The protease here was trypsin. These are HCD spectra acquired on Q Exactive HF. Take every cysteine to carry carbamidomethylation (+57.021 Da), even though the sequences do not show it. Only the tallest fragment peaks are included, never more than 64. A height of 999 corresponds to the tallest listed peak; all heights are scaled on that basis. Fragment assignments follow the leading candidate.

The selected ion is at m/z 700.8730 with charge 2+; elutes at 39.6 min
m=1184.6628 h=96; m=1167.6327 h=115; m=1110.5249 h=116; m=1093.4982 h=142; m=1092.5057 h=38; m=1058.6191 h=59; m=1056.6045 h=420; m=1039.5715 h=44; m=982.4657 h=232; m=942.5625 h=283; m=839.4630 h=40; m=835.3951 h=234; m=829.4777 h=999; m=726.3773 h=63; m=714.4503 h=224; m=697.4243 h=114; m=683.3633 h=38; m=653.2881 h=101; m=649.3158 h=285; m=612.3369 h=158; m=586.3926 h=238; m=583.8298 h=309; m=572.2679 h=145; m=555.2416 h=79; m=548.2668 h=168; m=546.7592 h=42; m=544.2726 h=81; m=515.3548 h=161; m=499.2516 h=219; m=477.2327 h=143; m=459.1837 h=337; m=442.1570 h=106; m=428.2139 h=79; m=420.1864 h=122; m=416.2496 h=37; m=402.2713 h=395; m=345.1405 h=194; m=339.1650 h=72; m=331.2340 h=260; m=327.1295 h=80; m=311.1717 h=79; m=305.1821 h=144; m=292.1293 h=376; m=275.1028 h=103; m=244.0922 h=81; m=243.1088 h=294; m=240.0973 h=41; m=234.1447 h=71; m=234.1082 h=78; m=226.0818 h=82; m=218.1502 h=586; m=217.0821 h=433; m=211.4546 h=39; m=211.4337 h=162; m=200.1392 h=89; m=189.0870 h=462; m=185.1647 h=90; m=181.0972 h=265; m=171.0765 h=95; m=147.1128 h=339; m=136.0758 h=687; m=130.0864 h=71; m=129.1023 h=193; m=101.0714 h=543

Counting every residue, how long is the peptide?
13 residues in total.

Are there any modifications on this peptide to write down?
No modification to report.

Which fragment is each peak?
m/z 147.1128: y1
m/z 218.1502: y2
m/z 331.2340: y3
m/z 402.2713: y4
m/z 515.3548: y5
m/z 586.3926: y6
m/z 714.4503: y7
m/z 829.4777: y8
m/z 942.5625: y9
m/z 1056.6045: y10
m/z 1184.6628: y11
m/z 217.0821: b2
m/z 345.1405: b3
m/z 459.1837: b4
m/z 572.2679: b5
m/z 129.1023: y1-H2O
m/z 130.0864: y1-NH3
m/z 200.1392: y2-H2O
m/z 697.4243: y7-NH3
m/z 1039.5715: y10-NH3
m/z 1167.6327: y11-NH3
m/z 583.8298: y11-H2O++
m/z 327.1295: b3-H2O
m/z 442.1570: b4-NH3
m/z 555.2416: b5-NH3
m/z 189.0870: a2
m/z 544.2726: a5
m/z 243.1088: QN internal
m/z 244.0922: DQ internal
m/z 428.2139: IDQA internal
m/z 101.0714: imm(Q)

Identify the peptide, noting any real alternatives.
SEQNIDQALAIAK
Confidence: very high, 99%